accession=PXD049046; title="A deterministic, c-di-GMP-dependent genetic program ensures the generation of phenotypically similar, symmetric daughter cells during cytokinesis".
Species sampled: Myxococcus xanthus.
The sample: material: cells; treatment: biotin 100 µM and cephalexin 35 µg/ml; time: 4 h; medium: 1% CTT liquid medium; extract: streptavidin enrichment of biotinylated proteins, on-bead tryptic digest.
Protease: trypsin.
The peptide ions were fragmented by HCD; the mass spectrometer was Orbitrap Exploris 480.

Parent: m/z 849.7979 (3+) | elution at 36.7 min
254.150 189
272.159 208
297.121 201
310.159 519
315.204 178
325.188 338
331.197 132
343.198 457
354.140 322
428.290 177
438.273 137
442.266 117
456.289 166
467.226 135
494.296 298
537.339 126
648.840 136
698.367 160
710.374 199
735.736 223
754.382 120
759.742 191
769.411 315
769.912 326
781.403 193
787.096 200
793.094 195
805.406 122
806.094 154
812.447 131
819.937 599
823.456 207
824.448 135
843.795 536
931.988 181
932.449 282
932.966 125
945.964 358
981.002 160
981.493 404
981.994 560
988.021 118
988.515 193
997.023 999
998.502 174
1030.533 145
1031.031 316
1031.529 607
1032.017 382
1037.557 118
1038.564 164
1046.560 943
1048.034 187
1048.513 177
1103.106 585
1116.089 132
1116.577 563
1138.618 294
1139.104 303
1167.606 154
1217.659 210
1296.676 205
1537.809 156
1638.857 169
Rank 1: IGTALVK[+226.0776]TGAIEESKLTDFLSK, 0.90
Modifications: biotinylation on K7
Molecular formula: C114H191N27O36S
Calculated mass: 2546.3666 Da
Explained intensity: 53%
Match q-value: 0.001
Source protein: Type IV pilus assembly ATPase PilB (pilB, Q1D098)
Location: 34-55
Protein's organism: Myxococcus xanthus
Observed mass: 2546.372 Da
Residues whose order the peaks leave open: G9-A10, S14-K15, T17-D18, F19-K22
Ion assignments: {"y(16)++": 997.023, "y(17)++": 1046.560, "y(15)++": 819.937, "y(18)++": 1103.106, "precursor-H2O+++": 843.795, "b(4)": 343.198, "b(4)-H2O": 325.188, "y(14)++ 13C": 769.912, "y(14)++": 769.411, "y(4)": 494.296, "b(10)": 1138.618, "y(21)++": 1217.659, "b(3)": 272.159, "y(7)": 823.456, "y(11)": 1296.676, "y(6)": 710.374, "y(20)+++": 793.094, "y(16)-NH3++": 988.515, "b(3)-H2O": 254.150, "a(4)": 315.204, "a(5)": 428.290, "y(15)": 1638.857, "b(5)": 456.289, "y(9)": 1038.564, "y(14)": 1537.809, "y(10)": 1167.606, "b(5)-H2O": 438.273, "y(11)++": 648.840, "b(6)-H2O": 537.339, "y(17)-H2O++": 1037.557, "y(16)-H2O++": 988.021}